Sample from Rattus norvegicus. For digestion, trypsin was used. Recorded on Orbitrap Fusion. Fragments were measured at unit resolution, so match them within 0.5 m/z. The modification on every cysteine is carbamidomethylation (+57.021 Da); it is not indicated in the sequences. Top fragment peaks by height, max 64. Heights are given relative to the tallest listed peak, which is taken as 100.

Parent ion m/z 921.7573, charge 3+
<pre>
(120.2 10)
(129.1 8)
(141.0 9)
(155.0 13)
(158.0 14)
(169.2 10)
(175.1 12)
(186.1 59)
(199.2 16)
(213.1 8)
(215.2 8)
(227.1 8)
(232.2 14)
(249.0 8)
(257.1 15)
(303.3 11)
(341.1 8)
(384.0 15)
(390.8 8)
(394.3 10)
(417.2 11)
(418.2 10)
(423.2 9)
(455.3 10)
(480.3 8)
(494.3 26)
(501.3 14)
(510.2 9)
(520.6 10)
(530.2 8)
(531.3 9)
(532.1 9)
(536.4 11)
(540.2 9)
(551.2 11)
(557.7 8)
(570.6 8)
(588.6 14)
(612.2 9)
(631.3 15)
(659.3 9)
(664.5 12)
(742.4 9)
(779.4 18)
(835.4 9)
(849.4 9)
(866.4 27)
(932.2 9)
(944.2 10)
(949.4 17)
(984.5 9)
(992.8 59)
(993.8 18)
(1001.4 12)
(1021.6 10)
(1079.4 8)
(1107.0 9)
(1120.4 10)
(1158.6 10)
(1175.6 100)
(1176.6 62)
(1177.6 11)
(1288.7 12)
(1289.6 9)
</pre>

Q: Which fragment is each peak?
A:
- 175.1: y1
- 232.2: y2
- 494.3: y4
- 631.3: y5
- 835.4: y7
- 949.4: y8
- 1175.6: y10
- 1288.7: y11
- 1120.4: y20++
- 186.1: b2
- 257.1: b3
- 1158.6: y10-NH3
- 984.5: b20-H2O++
- 158.0: a2 or y1-NH3
- 394.3: b5-NH3 or b8++
- 1176.6: y10 13C

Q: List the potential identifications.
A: ANAPGNDFQGNNGAFLPENGFHYVGR (confidence 0.99)